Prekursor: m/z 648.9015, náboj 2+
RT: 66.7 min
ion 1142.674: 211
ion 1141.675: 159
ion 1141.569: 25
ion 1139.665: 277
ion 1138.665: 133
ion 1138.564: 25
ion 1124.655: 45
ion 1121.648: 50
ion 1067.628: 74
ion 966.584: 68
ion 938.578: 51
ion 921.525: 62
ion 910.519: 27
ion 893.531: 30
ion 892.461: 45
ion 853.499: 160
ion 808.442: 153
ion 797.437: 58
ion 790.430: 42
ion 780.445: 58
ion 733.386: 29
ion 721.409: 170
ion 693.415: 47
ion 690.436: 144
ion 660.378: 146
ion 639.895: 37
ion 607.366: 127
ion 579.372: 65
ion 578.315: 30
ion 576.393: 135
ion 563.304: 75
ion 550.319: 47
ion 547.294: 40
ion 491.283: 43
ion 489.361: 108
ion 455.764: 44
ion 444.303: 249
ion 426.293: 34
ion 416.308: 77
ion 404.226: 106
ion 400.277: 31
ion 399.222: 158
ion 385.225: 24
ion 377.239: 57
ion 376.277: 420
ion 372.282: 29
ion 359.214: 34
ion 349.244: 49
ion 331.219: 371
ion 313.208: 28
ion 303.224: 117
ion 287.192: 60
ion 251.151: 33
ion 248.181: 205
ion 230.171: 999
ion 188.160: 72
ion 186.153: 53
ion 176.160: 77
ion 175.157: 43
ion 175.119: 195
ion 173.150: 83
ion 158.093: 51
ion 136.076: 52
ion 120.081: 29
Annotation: immonium Y (136.076), cleaved tag (230.171), a1 (303.224), b1 (331.219), y1 (376.277), a2 (416.308), b2-H2O (426.293), b2 (444.303), y2 (489.361), y3 (576.393), a3 (579.372), b3 (607.366), p-H2O^2 (639.895), y4 (690.436), a4 (693.415), b4 (721.409), a5 (780.445), b5-H2O (790.430), b5 (808.442), y5 (853.499), a6 (893.531), b6 (921.525), y6 (966.584)
Suggested sequence: [+229.1629]-TLYNSIK[+229.1629]
P(correct): 99%
Mods: a TMT 6/10/11-plex tag on the N-terminus and a TMT 6/10/11-plex tag on K7
Formula: C54[13C]8H103N11[15N]2O16
Bonds covered: 6 of 6
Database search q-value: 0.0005
From protein: PH and SEC7 domain-containing protein 2 (Psd2, Q6P1I6)
Residues: 451-457
Neutral mass: 1295.788 Da
Residues the ladder does not order: none
Probably mixed in: [+229.1629]-FADLTDAASR (2+), giving y1 (175.119), y4 (404.226), b3 (563.304), y7 (733.386), b6 (892.461)

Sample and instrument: This sample is of Mus musculus origin. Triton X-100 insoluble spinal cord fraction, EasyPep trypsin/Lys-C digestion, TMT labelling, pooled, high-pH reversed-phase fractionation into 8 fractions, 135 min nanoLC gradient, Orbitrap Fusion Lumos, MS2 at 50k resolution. Sample details: material: spinal cord, Triton X-100 insoluble fraction; extract: 0.5% Triton X-100 insoluble fraction. Digestion of the proteins employed trypsin. Spectra from Orbitrap Fusion Lumos.